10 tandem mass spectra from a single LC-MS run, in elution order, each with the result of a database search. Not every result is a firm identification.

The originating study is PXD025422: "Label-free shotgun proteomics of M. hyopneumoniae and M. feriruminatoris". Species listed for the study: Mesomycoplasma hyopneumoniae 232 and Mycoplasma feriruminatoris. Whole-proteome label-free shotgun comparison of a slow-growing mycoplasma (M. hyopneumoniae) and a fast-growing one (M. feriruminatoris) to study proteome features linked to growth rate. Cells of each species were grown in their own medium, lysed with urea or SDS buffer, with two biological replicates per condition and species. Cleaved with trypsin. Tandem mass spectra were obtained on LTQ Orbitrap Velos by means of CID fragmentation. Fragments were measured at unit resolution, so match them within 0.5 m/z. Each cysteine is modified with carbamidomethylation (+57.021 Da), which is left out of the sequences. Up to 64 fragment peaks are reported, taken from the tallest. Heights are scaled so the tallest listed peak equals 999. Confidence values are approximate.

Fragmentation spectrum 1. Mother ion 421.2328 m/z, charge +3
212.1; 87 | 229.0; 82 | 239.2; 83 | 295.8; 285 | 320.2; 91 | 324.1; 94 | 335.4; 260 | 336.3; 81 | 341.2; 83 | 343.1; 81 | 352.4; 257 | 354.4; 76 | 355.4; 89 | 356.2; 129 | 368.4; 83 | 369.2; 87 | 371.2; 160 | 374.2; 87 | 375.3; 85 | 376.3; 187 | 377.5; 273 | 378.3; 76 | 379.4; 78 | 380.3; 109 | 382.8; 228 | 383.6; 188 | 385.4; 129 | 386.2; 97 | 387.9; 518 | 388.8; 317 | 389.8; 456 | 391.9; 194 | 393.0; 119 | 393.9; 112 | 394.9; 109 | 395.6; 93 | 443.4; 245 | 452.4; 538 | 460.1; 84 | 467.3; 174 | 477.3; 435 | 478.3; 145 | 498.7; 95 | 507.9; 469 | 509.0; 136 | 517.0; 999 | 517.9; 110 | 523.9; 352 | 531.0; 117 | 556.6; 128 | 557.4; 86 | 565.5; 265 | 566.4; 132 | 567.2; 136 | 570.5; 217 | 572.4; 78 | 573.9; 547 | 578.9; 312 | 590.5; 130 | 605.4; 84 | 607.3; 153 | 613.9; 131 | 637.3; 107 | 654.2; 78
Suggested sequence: NNEEAIITTKK via the M+1 peak
Match confidence: firm
Other possibilities: -
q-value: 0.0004; Residues the ladder does not order: T9-K11
Explained peaks: [(229.0, "b2+"), (295.8, "y5++"), (352.4, "y6++"), (376.3, "y3+"), (387.9, "y7++"), (443.4, "b8++ or y8-H2O++"), (452.4, "y8++"), (477.3, "y4+"), (478.3, "y4+ 13C"), (517.0, "y9++"), (572.4, "y5-H2O+"), (573.9, "y10++"), (590.5, "y5+"), (654.2, "b6-NH3+")]

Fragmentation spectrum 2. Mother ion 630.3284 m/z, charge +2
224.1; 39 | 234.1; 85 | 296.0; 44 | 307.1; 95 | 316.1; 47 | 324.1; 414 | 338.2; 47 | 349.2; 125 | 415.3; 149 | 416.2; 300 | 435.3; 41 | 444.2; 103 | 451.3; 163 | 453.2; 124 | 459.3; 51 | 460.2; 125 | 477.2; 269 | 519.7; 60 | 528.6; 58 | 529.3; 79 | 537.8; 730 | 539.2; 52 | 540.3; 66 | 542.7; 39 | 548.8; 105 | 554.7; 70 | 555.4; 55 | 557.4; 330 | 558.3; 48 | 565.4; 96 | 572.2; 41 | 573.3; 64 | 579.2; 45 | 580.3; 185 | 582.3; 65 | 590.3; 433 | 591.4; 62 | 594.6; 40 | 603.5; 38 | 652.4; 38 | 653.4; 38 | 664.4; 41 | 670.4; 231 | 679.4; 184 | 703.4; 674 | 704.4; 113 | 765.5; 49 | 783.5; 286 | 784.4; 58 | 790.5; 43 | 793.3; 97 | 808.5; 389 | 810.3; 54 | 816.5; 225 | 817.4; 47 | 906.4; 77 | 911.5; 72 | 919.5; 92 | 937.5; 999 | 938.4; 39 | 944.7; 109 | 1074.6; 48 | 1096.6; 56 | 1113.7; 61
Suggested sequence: DAEQILIQN(+0.98)SK
Match confidence: firm
Other possibilities: -
Precursor mass error: +1.4 ppm; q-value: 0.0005; Residues the ladder does not order: D1-A2
Explained peaks: [(234.1, "y2+"), (316.1, "b3+"), (349.2, "y3+"), (416.2, "a4+"), (444.2, "b4+"), (459.3, "y4-H2O+"), (460.2, "y4-NH3+"), (477.2, "y4+"), (529.3, "a5+"), (537.8, "y9++"), (539.2, "b5-H2O+"), (540.3, "b5-NH3+"), (557.4, "b5+"), (558.3, "b5+ 13C"), (573.3, "y5-NH3+"), (590.3, "y5+"), (591.4, "y5+ 13C"), (652.4, "b6-H2O+"), (653.4, "b6-NH3+"), (670.4, "b6+"), (703.4, "y6+"), (704.4, "y6+ 13C"), (765.5, "b7-H2O+"), (783.5, "b7+"), (784.4, "b7+ 13C"), (816.5, "y7+"), (817.4, "y7+ 13C"), (911.5, "b8+"), (944.7, "y8+"), (1096.6, "b10-NH3+"), (1113.7, "b10+")]

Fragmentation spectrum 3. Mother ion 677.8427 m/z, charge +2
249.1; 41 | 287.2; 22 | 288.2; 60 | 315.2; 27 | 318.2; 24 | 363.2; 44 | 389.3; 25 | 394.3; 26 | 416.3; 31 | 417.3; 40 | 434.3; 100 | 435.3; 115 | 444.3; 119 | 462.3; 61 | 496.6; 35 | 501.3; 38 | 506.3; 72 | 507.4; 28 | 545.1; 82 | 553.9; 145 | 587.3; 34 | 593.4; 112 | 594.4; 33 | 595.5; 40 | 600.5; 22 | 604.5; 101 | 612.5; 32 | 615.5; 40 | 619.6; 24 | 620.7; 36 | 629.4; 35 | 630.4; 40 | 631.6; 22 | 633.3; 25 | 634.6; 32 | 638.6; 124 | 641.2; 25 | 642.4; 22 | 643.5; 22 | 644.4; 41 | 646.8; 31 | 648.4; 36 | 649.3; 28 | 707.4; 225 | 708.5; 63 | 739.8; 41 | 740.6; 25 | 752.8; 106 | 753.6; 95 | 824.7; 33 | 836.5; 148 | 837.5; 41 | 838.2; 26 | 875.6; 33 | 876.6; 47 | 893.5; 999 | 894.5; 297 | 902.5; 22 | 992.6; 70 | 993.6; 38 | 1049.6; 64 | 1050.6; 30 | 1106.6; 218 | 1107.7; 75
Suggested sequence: FTGGVGENSAFIR
Match confidence: firm
Other possibilities: -
Precursor mass error: +2.3 ppm; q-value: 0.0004; Residues the ladder does not order: F11-R13
Explained peaks: [(249.1, "b2+"), (363.2, "b4+"), (434.3, "a5+"), (435.3, "y3+"), (444.3, "b5-H2O+"), (462.3, "b5+"), (501.3, "b6-H2O+"), (506.3, "y4+"), (507.4, "y4+ 13C"), (545.1, "y11-H2O++"), (553.9, "y11++"), (593.4, "y5+"), (594.4, "y5+ 13C"), (604.5, "y12++"), (630.4, "b7-H2O+"), (631.6, "b7-H2O+ 13C"), (648.4, "b7+"), (707.4, "y6+"), (708.5, "y6+ 13C"), (836.5, "y7+"), (837.5, "y7+ 13C"), (875.6, "y8-H2O+"), (876.6, "y8-NH3+"), (893.5, "y8+"), (894.5, "y8+ 13C"), (902.5, "b10-H2O+"), (992.6, "y9+"), (993.6, "y9+ 13C"), (1106.6, "y11+"), (1107.7, "y11+ 13C")]

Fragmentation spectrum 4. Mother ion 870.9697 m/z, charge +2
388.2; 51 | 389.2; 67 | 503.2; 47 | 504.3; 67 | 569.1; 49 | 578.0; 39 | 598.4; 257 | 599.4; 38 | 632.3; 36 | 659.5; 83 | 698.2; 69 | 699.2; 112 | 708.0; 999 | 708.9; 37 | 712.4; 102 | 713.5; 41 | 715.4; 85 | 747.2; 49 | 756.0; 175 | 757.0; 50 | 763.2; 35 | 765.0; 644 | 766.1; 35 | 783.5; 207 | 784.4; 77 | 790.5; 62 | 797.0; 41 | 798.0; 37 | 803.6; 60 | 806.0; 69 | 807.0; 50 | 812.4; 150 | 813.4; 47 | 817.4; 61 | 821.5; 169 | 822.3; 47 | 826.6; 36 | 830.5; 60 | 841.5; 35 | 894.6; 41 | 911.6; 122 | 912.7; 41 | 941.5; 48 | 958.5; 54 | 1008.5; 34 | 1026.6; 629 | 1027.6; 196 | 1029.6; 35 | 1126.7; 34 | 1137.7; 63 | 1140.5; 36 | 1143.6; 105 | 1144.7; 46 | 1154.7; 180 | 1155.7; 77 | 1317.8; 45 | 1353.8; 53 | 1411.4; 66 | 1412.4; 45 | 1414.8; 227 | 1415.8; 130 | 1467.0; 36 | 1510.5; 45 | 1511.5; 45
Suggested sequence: VINPYQN(+0.98)QANPILQK
Match confidence: good
Other possibilities: -
Precursor mass error: +2.4 ppm; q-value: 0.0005; Residues the ladder does not order: P11-I12, L13-K15
Explained peaks: [(388.2, "y3+"), (598.4, "y5+"), (599.4, "y5+ 13C"), (659.5, "y11++"), (708.0, "y12++"), (712.4, "y6+"), (713.5, "y6+ 13C"), (715.4, "b6+"), (765.0, "y13++"), (783.5, "y7+"), (784.4, "y7+ 13C"), (812.4, "b7-H2O+"), (821.5, "y14++"), (830.5, "b7+"), (894.6, "y8-NH3+"), (911.6, "y8+"), (912.7, "y8+ 13C"), (941.5, "b8-NH3+"), (958.5, "b8+"), (1008.5, "y9-H2O+"), (1026.6, "y9+"), (1027.6, "y9+ 13C"), (1029.6, "b9+"), (1137.7, "y10-NH3+"), (1143.6, "b10+"), (1144.7, "b10+ 13C"), (1154.7, "y10+"), (1155.7, "y10+ 13C"), (1317.8, "y11+"), (1353.8, "b12+"), (1414.8, "y12+"), (1415.8, "y12+ 13C")]

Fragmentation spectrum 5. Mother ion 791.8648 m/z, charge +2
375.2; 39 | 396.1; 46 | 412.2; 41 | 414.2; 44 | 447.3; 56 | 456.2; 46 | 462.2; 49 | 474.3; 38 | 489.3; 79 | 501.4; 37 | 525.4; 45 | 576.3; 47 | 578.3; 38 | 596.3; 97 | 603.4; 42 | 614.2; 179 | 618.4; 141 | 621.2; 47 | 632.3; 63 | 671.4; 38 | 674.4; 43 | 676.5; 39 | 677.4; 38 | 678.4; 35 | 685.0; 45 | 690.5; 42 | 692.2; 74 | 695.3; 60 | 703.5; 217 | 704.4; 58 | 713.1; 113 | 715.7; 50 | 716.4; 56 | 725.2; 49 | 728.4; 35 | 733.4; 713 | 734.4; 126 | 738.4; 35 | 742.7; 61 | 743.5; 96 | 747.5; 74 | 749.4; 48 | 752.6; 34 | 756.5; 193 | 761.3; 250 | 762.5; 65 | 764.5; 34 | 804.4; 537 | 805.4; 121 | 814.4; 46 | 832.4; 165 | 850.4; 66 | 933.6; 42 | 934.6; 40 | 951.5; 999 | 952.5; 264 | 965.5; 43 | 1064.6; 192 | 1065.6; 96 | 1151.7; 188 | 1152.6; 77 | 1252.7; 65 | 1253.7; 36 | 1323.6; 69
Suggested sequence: ASN(+0.98)GTSLFAN(+0.98)ENDLK
Match confidence: good
Other possibilities: -
Precursor mass error: -0.5 ppm; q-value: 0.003; Residues the ladder does not order: N3-G4, L14-K15
Explained peaks: [(375.2, "y3+"), (414.2, "b5-H2O+"), (489.3, "y4+"), (501.4, "b6-H2O+"), (576.3, "y10++"), (614.2, "b7-H2O+"), (618.4, "y5+"), (632.3, "b7+"), (713.1, "y13++"), (716.4, "y6-NH3+"), (733.4, "y6+"), (734.4, "y6+ 13C"), (756.5, "y14++"), (761.3, "b8-H2O+"), (804.4, "y7+"), (805.4, "y7+ 13C"), (832.4, "b9-H2O+"), (850.4, "b9+"), (951.5, "y8+"), (952.5, "y8+ 13C"), (965.5, "b10+"), (1064.6, "y9+"), (1065.6, "y9+ 13C"), (1151.7, "y10+"), (1152.6, "y10+ 13C"), (1252.7, "y11+"), (1253.7, "y11+ 13C"), (1323.6, "b13+")]

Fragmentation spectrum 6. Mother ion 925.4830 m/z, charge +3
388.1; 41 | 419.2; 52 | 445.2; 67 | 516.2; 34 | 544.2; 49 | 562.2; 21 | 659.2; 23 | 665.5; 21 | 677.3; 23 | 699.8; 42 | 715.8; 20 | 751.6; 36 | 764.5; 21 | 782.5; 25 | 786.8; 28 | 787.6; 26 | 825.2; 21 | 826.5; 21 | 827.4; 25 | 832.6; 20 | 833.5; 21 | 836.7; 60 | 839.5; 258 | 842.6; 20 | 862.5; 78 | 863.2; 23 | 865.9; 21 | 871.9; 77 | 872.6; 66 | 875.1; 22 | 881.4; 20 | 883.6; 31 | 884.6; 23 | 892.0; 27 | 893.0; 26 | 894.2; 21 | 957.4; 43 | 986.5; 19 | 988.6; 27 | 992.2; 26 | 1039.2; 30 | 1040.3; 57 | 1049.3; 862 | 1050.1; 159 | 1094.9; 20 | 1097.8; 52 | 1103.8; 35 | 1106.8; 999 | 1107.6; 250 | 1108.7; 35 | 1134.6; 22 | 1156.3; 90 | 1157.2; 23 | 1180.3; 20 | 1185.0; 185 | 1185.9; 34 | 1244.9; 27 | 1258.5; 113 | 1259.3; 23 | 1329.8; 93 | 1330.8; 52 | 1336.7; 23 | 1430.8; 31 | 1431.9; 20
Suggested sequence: EEFGVDPSAVAVAATPVATEEVKTEVK via the M+1 peak
Match confidence: firm
Other possibilities: -
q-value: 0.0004; Residues the ladder does not order: P7-V10, V12-A13, P16-E20, E21-K27
Explained peaks: [(445.2, "b4-H2O+"), (544.2, "b5-H2O+"), (562.2, "b5+"), (659.2, "b6-H2O+"), (677.3, "b6+"), (751.6, "y14++"), (832.6, "y7+"), (836.7, "y16++"), (839.5, "y25+++"), (871.9, "y17++"), (1049.3, "y21++"), (1106.8, "y22++"), (1156.3, "y23++"), (1185.0, "y24++"), (1258.5, "y25++"), (1329.8, "y12+"), (1330.8, "y12+ 13C"), (1430.8, "y13+"), (1431.9, "y13+ 13C")]

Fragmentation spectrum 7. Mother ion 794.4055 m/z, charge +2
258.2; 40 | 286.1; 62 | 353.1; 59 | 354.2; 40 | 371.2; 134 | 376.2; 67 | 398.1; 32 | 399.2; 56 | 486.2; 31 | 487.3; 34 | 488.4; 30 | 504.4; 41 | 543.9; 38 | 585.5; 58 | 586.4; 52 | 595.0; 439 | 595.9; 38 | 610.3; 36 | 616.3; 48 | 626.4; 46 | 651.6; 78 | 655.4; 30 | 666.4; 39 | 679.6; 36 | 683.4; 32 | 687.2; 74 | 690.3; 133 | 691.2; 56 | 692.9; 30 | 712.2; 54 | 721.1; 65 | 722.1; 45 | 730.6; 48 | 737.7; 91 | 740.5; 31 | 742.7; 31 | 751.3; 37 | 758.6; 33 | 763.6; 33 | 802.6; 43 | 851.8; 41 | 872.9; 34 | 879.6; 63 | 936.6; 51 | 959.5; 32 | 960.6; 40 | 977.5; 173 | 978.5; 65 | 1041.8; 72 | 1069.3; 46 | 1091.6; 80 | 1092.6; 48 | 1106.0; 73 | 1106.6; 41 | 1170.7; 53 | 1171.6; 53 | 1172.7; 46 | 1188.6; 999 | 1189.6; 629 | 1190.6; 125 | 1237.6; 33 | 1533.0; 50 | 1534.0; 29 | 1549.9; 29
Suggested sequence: LN(+0.98)GLPNWTWQTAGK via the M+1 peak
Match confidence: good
Other possibilities: -
Residues the ladder does not order: N2-G3, W7-T8, T11-K14
Explained peaks: [(286.1, "b3+"), (371.2, "a4+"), (376.2, "y4+"), (399.2, "b4+"), (486.2, "y5-H2O+"), (487.3, "y5-NH3+"), (504.4, "y5+"), (595.0, "y10++"), (610.3, "b6+"), (690.3, "y6+"), (691.2, "y6+ 13C"), (737.7, "y13++"), (959.5, "y8-H2O+"), (977.5, "y8+"), (978.5, "y8+ 13C"), (1091.6, "y9+"), (1092.6, "y9+ 13C"), (1171.6, "y10-NH3+"), (1172.7, "y10-NH3+ 13C"), (1188.6, "y10+"), (1189.6, "y10+ 13C")]

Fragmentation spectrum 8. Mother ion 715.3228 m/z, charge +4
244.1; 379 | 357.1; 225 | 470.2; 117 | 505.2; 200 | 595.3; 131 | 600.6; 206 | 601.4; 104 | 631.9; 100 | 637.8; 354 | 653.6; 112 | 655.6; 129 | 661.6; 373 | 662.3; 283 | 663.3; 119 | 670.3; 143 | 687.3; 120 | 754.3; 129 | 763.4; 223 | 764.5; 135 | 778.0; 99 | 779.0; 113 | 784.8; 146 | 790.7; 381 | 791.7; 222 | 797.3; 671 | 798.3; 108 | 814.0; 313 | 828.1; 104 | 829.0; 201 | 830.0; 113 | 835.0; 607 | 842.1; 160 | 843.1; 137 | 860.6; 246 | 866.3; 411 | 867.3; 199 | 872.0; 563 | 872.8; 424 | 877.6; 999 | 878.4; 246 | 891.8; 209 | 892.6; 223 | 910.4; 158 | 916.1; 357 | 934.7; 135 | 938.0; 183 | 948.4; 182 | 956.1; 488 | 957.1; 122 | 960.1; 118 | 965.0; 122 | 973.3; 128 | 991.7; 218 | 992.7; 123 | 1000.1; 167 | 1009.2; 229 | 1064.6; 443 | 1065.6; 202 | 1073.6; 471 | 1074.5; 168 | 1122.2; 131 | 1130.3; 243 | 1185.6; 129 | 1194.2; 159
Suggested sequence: unidentified

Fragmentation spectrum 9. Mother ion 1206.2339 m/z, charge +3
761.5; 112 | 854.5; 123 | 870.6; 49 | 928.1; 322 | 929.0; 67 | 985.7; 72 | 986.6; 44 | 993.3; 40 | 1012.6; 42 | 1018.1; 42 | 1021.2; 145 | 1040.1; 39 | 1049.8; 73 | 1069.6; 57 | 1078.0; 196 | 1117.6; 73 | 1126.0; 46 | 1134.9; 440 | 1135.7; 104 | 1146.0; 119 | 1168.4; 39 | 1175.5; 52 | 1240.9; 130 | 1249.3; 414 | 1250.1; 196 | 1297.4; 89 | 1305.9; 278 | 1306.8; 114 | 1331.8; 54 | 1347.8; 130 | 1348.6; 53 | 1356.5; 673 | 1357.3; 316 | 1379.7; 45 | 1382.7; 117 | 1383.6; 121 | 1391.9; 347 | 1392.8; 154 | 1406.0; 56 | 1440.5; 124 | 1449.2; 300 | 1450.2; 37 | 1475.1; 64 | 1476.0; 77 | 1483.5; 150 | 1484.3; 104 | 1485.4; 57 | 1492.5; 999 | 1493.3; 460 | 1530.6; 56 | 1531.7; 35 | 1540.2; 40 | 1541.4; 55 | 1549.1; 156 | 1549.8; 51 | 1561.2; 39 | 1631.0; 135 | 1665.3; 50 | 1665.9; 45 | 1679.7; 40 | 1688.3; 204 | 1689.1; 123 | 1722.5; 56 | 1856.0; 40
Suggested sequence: LQDYISNATLNDLN(+0.98)ADFWYNNQNERWELR
Match confidence: tentative
Other possibilities: LQDYISNATLNDLNADFWYNNQN(+0.98)ERWELR [speculative]; LQDYISNATLN(+0.98)DLNADFWYNNQNERWELR [speculative]; LQDYISNATLNDLNADFWYNN(+0.98)QNERWELR [speculative]
Explained peaks, taking the likeliest candidate: [(761.5, "y11++"), (854.5, "y12++"), (928.1, "y13++"), (1021.2, "y15++"), (1069.6, "y16-H2O++"), (1134.9, "y17++"), (1249.3, "y19++"), (1305.9, "y20++"), (1347.8, "y21-H2O++"), (1356.5, "y21++"), (1383.6, "y22-NH3++ or y22-H2O++"), (1391.9, "y22++"), (1449.2, "y23++"), (1492.5, "y24++"), (1540.2, "y25-H2O++"), (1549.1, "y25++"), (1631.0, "y26++"), (1665.3, "b27++"), (1688.3, "y27++")]

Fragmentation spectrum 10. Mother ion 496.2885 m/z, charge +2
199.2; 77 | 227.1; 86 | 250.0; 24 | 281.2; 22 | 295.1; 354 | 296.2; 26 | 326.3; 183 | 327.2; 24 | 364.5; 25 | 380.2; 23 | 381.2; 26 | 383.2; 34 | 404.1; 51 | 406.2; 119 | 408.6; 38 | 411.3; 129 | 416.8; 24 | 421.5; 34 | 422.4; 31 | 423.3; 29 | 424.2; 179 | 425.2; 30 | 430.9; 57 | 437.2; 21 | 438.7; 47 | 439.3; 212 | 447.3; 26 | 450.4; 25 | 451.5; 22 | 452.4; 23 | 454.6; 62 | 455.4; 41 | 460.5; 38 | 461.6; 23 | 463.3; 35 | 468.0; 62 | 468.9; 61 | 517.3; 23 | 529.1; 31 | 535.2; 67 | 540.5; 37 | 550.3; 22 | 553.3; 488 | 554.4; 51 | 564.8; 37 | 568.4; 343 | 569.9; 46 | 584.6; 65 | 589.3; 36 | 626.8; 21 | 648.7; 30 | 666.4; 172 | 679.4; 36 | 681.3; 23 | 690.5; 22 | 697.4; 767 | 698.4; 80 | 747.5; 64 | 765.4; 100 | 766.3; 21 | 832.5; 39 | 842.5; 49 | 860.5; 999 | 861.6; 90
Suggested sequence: LLVIEEYL
Match confidence: firm
Other possibilities: -
Precursor mass error: -1.3 ppm; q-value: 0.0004; Residues the ladder does not order: none
Explained peaks: [(199.2, "a2+"), (227.1, "b2+"), (295.1, "y2+"), (326.3, "b3+"), (406.2, "y3-H2O+"), (411.3, "a4+"), (424.2, "y3+"), (425.2, "y3+ 13C"), (439.3, "b4+"), (535.2, "y4-H2O+"), (550.3, "b5-H2O+"), (553.3, "y4+"), (554.4, "y4+ 13C"), (568.4, "b5+"), (666.4, "y5+"), (679.4, "b6-H2O+"), (697.4, "b6+"), (698.4, "b6+ 13C"), (747.5, "y6-H2O+"), (765.4, "y6+"), (766.3, "y6+ 13C"), (832.5, "a7+"), (842.5, "b7-H2O+"), (860.5, "b7+"), (861.6, "b7+ 13C")]